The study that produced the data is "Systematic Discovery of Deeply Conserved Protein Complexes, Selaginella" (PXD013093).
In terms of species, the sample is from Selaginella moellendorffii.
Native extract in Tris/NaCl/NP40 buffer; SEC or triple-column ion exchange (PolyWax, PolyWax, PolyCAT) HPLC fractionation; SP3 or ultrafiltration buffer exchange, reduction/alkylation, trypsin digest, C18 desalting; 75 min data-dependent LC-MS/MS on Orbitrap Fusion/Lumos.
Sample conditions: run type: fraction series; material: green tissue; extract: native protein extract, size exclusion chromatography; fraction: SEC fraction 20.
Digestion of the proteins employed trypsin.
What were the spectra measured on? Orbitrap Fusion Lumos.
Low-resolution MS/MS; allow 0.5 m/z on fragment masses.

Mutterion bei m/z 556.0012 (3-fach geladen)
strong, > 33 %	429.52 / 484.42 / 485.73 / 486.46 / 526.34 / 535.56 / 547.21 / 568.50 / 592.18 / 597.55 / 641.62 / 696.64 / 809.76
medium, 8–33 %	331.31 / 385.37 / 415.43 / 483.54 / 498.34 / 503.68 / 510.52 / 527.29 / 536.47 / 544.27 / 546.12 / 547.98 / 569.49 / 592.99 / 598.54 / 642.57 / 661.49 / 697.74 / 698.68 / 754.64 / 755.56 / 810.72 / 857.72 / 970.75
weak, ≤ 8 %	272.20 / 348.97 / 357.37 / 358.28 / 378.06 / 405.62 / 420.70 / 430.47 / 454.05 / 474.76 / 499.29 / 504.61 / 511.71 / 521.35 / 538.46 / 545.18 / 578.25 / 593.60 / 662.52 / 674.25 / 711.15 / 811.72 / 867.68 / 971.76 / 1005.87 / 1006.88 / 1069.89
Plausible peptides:
#1 YRPPM[+15.9949]PVLVLVIPR | confident, 99%
Modified residues: oxidation on M5 | Molecular formula: C79H132N20O17S | Monoisotopic mass: 1664.9800 Da | Mass error: +1.1 ppm | Matched intensity: 53% | Residues the ladder does not order: Y1-R2, P3-M5, P6-V7, P13-R14
Assigned peaks: 272.20 is y(2)+, 331.31 is b(5)++, 348.97 is y(6)++, 385.37 is y(3)+, 405.62 is y(7)++, 429.52 is b(7)++, 484.42 is y(4)+, 485.73 is b(8)++, 503.68 is y(9)++, 535.56 is b(9)++, 592.18 is b(10)++, 597.55 is y(5)+, 598.54 is y(5)+ isotope, 641.62 is b(11)++, 661.49 is b(5)+, 662.52 is b(5)+ isotope, 674.25 is y(12)++, 696.64 is y(6)+, 809.76 is y(7)+, 857.72 is b(7)+, 970.75 is b(8)+, 971.76 is b(8)+ isotope, 1005.87 is y(9)+